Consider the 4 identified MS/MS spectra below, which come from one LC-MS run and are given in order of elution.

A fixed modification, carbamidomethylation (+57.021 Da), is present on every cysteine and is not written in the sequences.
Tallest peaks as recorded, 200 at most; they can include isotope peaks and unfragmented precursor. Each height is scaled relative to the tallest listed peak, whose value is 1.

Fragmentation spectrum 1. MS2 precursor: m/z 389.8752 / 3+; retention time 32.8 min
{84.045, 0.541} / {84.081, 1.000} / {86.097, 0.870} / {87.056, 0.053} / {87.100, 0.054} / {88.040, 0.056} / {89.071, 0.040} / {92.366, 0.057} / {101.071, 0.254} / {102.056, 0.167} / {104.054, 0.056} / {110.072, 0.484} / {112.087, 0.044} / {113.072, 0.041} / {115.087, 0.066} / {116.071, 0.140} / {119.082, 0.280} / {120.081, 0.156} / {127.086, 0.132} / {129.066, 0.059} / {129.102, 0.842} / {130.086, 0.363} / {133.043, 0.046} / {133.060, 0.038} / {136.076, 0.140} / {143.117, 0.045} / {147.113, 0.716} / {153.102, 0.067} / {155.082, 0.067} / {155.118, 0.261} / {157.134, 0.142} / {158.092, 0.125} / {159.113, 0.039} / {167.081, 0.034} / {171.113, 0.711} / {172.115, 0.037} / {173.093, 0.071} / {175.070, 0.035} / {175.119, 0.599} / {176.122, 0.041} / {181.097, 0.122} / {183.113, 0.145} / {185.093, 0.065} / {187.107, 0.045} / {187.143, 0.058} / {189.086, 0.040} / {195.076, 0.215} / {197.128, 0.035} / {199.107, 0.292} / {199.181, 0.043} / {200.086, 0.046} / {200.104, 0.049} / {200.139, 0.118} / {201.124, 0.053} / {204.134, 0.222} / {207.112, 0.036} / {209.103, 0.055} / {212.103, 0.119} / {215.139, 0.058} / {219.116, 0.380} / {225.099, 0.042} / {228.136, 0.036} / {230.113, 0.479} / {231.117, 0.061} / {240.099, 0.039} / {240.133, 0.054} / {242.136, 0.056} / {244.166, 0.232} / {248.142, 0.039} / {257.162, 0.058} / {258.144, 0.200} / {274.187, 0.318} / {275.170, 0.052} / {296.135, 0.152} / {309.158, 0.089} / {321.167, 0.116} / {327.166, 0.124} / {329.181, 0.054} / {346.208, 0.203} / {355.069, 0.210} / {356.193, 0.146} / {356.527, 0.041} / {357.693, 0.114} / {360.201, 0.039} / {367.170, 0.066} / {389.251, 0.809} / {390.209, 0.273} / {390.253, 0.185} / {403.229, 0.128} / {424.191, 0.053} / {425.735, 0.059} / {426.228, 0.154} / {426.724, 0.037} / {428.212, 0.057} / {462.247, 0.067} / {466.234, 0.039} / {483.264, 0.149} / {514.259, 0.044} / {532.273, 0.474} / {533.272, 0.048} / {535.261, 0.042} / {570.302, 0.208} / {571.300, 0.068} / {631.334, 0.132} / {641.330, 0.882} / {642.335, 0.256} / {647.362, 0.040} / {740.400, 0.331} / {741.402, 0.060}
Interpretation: TPTQVASHAQK (firm)
Elemental formula: C49H82N16O17 | Precursor mass error: -0.5 ppm | Bond coverage: 9 of 10 | Residues the ladder does not order: T3-Q4
Fragment assignments:
84.045	immonium Q-17
84.081	immonium K-17
101.071	immonium Q
110.072	immonium H
129.102	y1-18
130.086	y1-17
147.113	y1
171.113	a2
172.115	a2 isotope
181.097	b2-18
199.107	b2
242.136	y4^2+
257.162	y2-18
258.144	y2-17
275.170	y2
296.135	int(ASH)
321.167	y6^2+
327.166	int(PTQ)
329.181	y3-17
346.208	y3
356.193	y10^3+
356.527	y10^3+ isotope
367.170	int(ASHA)
424.191	int(SHAQ)
425.735	y8-18^2+
426.228	y8-17^2+
428.212	b4
466.234	y4-17
483.264	y4
570.302	y5
641.330	y6
642.335	y6 isotope
740.400	y7
741.402	y7 isotope

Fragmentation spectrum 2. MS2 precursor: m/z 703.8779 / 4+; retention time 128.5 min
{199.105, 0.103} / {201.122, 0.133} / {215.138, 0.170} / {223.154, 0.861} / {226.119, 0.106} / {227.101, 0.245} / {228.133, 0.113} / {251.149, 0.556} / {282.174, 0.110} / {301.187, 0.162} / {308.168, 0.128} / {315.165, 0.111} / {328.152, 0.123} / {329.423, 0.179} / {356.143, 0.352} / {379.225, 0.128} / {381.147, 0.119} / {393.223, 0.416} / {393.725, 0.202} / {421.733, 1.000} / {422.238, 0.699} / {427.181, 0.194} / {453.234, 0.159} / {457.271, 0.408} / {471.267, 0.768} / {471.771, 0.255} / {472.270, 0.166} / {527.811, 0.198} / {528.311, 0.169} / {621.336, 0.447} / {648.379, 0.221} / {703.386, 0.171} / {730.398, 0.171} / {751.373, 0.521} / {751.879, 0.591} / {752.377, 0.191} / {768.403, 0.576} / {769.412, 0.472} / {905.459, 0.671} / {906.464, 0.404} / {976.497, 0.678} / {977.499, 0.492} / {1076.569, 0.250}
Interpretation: HILNLGHGVLVGTPEEAVAHFFEVAR (good)
Elemental formula: C129H198N36O35 | Precursor mass error: +0.2 ppm | Bond coverage: 11 of 25 | Residues the ladder does not order: H1-I2, L3-G6, V11-T13, P14-V18, F22-R26
Fragment assignments:
199.105	int(TP)
223.154	a2
227.101	int(PE)
228.133	int(LN)
251.149	b2
308.168	int(LGH)
328.152	int(TPE)
356.143	int(PEE)
393.223	b7^2+
393.725	b7^2+ isotope
421.733	b8^2+
422.238	b8^2+ isotope
427.181	int(PEEA)
453.234	y7^2+
471.267	b9^2+
471.771	b9^2+ isotope
472.270	b9^2+ 2nd isotope
527.811	b10^2+
528.311	b10^2+ isotope
621.336	y5
648.379	b6
751.373	y13^2+
751.879	y13^2+ isotope
752.377	y13^2+ 2nd isotope
768.403	y6
769.412	y6 isotope
905.459	y7
906.464	y7 isotope
976.497	y8
977.499	y8 isotope

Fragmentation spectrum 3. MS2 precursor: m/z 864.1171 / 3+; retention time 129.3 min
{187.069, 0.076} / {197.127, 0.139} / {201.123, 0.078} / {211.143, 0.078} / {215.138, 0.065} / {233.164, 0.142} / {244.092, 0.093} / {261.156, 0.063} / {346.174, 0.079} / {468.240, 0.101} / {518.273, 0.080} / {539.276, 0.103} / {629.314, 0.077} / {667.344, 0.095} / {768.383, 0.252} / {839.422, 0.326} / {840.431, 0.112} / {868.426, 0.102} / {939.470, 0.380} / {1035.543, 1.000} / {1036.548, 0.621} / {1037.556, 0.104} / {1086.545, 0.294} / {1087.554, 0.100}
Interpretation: EHNLLGGFAFIGEGIPVATGAAFSSK (good)
Elemental formula: C119H180N30O35 | Precursor mass error: +2.6 ppm | Bond coverage: 9 of 25 | Residues the ladder does not order: E1-F8, I11-I15, P16-V17, G20-A21, F23-K26
Fragment assignments:
187.069	int(GE)
197.127	int(PV)
211.143	int(IP)
233.164	int(FI-28)
244.092	int(GEG)
261.156	int(FI)
468.240	y4
518.273	y11^2+
539.276	y5
667.344	y7
768.383	y8
839.422	y9
840.431	a8
868.426	b8
939.470	b9
1035.543	y11
1036.548	y11 isotope
1037.556	y11 2nd isotope
1086.545	b10
1087.554	b10 isotope

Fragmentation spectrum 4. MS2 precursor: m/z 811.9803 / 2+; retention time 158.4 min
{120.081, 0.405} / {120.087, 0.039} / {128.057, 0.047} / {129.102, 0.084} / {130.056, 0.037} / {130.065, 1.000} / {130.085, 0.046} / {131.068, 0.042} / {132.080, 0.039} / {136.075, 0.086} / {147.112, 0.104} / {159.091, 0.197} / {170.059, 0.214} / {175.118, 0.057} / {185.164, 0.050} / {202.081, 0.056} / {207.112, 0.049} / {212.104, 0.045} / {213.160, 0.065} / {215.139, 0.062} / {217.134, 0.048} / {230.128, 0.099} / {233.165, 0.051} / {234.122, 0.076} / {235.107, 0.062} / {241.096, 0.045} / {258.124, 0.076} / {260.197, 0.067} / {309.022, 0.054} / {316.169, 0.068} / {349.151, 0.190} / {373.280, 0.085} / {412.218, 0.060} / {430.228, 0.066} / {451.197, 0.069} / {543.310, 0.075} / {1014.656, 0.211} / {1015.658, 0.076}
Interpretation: FSNFISQTLLVLLK (good)
Elemental formula: C78H127N17O20 | Precursor mass error: +1.1 ppm | Bond coverage: 6 of 13 | Residues the ladder does not order: F1-S2, F4-I5, S6-V11
Fragment assignments:
120.081	immonium F
129.102	y1-18
130.085	y1-17
147.112	y1
207.112	a2
235.107	b2
260.197	y2
349.151	b3
373.280	y3
430.228	int(ISQT)
1014.656	y9
1015.658	y9 isotope

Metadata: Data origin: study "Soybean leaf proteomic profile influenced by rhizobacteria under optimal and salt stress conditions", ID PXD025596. The sample analysed here came from Glycine max. Sample conditions: material: leaf; setting: growth chamber, vermiculite; time: 28 days after planting. Peptides were produced with trypsin as the protease. Spectra were acquired on Q Exactive HF.